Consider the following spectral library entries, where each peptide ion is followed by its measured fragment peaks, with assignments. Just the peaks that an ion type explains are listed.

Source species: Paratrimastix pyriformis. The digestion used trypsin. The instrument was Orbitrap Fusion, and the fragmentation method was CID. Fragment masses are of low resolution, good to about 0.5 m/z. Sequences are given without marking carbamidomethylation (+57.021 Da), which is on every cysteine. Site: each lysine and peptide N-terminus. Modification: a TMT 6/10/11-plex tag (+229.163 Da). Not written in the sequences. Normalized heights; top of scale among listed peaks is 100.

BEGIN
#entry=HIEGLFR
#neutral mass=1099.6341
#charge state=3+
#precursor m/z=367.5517
# m/z  intensity  annotation
175.2  12  y(1)
184.1  6  b(1)++
240.8  11  b(2)++
305.3  72  b(3)++
322.3  15  y(2)
333.8  14  b(4)++
339.3  35  a(1)
358.7  3  y(6)-H2O++
361.6  26  precursor-H2O+++
390.4  2  b(5)++
435.2  6  y(3)
436.3  1  y(3) isotope
480.3  20  b(2)
481.4  2  b(2) isotope
492.3  100  y(4)
493.3  10  y(4) isotope
603.3  9  y(5)-H2O
604.4  1  y(5)-H2O isotope
621.3  38  y(5)
622.3  4  y(5) isotope
666.3  3  b(4)
END
Conf.: 99%

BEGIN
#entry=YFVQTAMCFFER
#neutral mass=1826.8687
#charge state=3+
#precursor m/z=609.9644
# m/z  intensity  annotation
445.5  17  y(6)++
461.2  30  b(6)-H2O++
470.3  23  b(6)++
540.3  7  b(2)
595.5  14  y(9)++
598.4  100  y(4)
599.6  7  y(4) isotope
604.2  19  precursor-H2O+++
639.3  9  b(3)
754.0  10  b(10)-H2O++
758.1  18  y(5)
759.3  7  y(5) isotope
762.9  11  b(10)++
827.8  11  b(11)++
889.2  17  y(6)
939.5  6  b(6)
END
Conf.: 99%

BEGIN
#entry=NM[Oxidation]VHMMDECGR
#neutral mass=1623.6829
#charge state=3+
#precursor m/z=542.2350
# m/z  intensity  annotation
364.2  18  b(4)++
429.9  8  b(5)++
491.4  3  b(2)
495.2  2  b(6)++
504.2  3  y(4)-NH3
518.3  8  y(8)++
521.1  100  y(4)
536.3  8  precursor-H2O+++
552.9  3  b(7)++
590.2  6  b(3)
636.3  7  y(5)
727.4  3  b(4)
767.5  15  y(6)
898.4  12  y(7)
899.5  3  y(7) isotope
END
Conf.: 99%

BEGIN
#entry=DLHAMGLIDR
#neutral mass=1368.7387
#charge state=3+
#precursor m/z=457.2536
# m/z  intensity  annotation
175.2  13  y(1)
290.3  3  y(2)
298.3  100  b(3)++
333.9  100  b(4)++
345.3  72  b(1)
352.8  3  y(6)++
385.4  7  y(3)-H2O
388.4  3  y(7)++
399.4  19  b(5)++
403.3  13  y(3)
404.2  1  y(3) isotope
427.9  32  b(6)++
430.3  14  a(2)
484.4  11  b(7)++
504.4  2  y(9)-H2O++
513.5  59  y(9)++
516.5  11  y(4)
567.3  2  a(3)
573.3  66  y(5)
574.3  15  y(5) isotope
595.3  18  b(3)
596.4  3  b(3) isotope
598.5  30  b(9)++
666.3  5  b(4)
667.4  1  b(4) isotope
704.4  46  y(6)
705.5  10  y(6) isotope
775.6  44  y(7)
END
Conf.: 99%